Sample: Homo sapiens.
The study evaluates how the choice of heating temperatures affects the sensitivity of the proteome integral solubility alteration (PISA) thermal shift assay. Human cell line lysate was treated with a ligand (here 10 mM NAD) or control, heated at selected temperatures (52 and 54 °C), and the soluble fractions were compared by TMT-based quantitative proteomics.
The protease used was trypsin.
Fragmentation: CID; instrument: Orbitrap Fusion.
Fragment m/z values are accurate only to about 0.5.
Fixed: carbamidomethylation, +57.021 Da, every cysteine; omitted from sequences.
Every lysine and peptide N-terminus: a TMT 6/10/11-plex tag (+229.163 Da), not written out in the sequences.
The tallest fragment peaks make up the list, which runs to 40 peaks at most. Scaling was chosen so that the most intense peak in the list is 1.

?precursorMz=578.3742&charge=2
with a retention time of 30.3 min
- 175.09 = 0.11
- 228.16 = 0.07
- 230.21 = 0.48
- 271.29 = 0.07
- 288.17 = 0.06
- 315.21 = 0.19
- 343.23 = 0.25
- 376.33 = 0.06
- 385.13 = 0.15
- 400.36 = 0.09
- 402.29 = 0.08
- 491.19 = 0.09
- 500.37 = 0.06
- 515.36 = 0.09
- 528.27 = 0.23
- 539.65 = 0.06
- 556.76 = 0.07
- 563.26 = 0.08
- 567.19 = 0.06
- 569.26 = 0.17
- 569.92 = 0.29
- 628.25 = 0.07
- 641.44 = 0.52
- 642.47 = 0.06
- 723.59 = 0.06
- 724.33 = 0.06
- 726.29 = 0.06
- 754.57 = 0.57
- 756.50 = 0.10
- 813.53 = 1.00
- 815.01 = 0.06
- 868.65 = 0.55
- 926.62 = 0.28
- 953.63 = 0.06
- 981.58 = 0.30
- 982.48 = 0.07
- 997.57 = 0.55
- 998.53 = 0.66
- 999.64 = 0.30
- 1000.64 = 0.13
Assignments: y(1)+ 175.09, y(2)+ 288.17, y(3)+ 402.29, y(4)+ 515.36, y(5)+ 628.25, y(6)+ 756.50, y(7)+ 813.53, b(1)+ 343.23, b(2)+ 400.36, b(3)+ 528.27, b(4)+ 641.44, b(5)+ 754.57, b(6)+ 868.65, b(7)+ 981.58, y(2)-NH3+ 271.29, y(3)-NH3+ 385.13, a(1)+ 315.21, a(3)+ 500.37, a(7)+ 953.63, p-H2O++ 569.26, b(4)+ M+1 642.47, b(7)+ M+1 982.48
Ranking:
1) IGQLINLR - 99%
Mods: only the fixed ones
Molecular formula: C49[13C]4H95N14[15N]O13
Precursor error: +0.0 ppm
Organism: Homo sapiens